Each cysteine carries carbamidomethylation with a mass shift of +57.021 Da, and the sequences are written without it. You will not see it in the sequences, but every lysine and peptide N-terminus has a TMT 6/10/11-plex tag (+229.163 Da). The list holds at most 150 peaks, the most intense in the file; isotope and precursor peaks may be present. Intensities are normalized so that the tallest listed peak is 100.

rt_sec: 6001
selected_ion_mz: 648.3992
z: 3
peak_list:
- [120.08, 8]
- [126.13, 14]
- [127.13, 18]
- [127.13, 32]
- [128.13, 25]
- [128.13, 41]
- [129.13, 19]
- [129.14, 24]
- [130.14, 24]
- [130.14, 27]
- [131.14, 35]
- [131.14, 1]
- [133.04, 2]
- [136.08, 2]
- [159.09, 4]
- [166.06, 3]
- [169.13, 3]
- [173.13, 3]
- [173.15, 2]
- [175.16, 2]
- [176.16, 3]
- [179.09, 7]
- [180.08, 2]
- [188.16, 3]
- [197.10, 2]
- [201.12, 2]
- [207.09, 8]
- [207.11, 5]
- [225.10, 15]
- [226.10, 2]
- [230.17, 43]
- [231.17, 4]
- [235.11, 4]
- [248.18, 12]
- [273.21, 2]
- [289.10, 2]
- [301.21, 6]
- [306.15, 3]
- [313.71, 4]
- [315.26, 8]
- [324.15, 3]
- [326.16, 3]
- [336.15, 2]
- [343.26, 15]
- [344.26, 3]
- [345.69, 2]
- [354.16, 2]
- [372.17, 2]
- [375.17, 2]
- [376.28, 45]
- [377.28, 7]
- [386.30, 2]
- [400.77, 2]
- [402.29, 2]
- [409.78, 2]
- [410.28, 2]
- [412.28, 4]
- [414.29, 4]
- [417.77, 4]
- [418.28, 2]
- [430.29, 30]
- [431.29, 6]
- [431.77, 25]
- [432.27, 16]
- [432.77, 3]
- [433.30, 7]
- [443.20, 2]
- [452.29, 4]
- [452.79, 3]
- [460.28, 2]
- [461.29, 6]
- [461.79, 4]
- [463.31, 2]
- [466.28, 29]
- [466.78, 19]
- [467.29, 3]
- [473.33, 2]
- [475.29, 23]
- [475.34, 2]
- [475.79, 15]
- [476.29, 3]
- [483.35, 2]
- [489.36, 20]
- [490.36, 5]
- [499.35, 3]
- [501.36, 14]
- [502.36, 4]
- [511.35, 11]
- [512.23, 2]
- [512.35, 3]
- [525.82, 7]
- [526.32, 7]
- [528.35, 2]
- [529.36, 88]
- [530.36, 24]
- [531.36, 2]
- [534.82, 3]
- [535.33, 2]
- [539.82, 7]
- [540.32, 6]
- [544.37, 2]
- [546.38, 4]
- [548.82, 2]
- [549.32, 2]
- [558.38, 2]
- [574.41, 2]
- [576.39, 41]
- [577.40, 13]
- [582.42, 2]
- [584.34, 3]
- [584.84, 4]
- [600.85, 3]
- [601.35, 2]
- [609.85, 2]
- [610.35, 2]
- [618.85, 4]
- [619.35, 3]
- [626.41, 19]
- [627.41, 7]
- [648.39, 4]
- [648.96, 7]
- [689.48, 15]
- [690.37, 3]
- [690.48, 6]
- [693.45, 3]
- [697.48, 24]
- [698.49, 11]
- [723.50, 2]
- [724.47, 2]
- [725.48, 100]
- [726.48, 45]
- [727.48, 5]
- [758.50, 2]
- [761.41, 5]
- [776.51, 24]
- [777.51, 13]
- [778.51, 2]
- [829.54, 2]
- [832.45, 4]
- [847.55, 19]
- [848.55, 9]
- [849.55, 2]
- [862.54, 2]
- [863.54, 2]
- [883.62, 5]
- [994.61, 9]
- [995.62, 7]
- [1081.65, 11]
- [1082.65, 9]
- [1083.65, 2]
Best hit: ISVPVHSFASLSLK
Assignment confidence: almost certain
PTMs: only the fixed ones; Matched intensity: 86%; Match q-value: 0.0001
Interpreted peaks: 120.08 Imm-F, 126.13 tag reporter, 127.13 tag reporter, 127.13 tag reporter, 128.13 tag reporter, 128.13 tag reporter, 129.13 tag reporter, 129.14 tag reporter, 130.14 tag reporter, 130.14 tag reporter, 131.14 tag reporter, 131.14 tag reporter, 173.13 int SL-CO, 197.10 int HS-CO, 201.12 int SL, 207.09 int HS-H2O, 207.11 int SF-CO, 225.10 int HS, 226.10 int HS M+1, 230.17 intact tag, 231.17 intact tag M+1, 235.11 int SF, 306.15 int SFA, 315.26 a(1), 343.26 b(1), 344.26 b(1) M+1, 354.16 int HSF-H2O, 372.17 int HSF, 376.28 y(1), 377.28 y(1) M+1, 402.29 a(2), 412.28 b(2)-H2O, 430.29 b(2), 431.29 b(2) M+1, 431.77 b(6)²⁺, 432.27 b(6)²⁺ M+1, 432.77 b(6)²⁺ M+2, 443.20 int HSFA, 466.28 b(7)-H2O²⁺, 466.78 b(7)-H2O²⁺ M+1, 467.29 b(7)-H2O²⁺ M+2, 475.29 b(7)²⁺, 475.79 b(7)²⁺ M+1, 476.29 b(7)²⁺ M+2, 489.36 y(2), 490.36 y(2) M+1, 501.36 a(3), 502.36 a(3) M+1, 511.35 b(3)-H2O, 512.35 b(3)-H2O M+1, 529.36 b(3), 530.36 b(3) M+1, 531.36 b(3) M+2, 539.82 b(8)-H2O²⁺, 540.32 b(8)-H2O²⁺ M+1, 548.82 b(8)²⁺, 549.32 b(8)²⁺ M+1, 558.38 y(3)-H2O, 576.39 y(3), 577.40 y(3) M+1, 584.34 b(9)²⁺, 584.84 b(9)²⁺ M+1, 600.85 y(9)-H2O²⁺, 601.35 y(9)-H2O²⁺ M+1, 618.85 b(10)-H2O²⁺, 619.35 b(10)-H2O²⁺ M+1, 626.41 b(4), 627.41 b(4) M+1, 689.48 y(4), 690.48 y(4) M+1, 697.48 a(5), 698.49 a(5) M+1, 725.48 b(5), 726.48 b(5) M+1, 727.48 b(5) M+2, 758.50 y(5)-H2O, 776.51 y(5), 777.51 y(5) M+1, 778.51 y(5) M+2, 829.54 y(6)-H2O, 847.55 y(6), 848.55 y(6) M+1, 849.55 y(6) M+2, 862.54 b(6), 863.54 b(6) M+1, 994.61 y(7), 995.62 y(7) M+1, 1081.65 y(8), 1082.65 y(8) M+1, 1083.65 y(8) M+2

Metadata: The sample material stems from Mus musculus. Sample details: material: spinal cord, Triton X-100 insoluble fraction; extract: 0.5% Triton X-100 insoluble fraction. Proteins were digested with trypsin. The mass spectrometer used for acquisition was Orbitrap Fusion Lumos.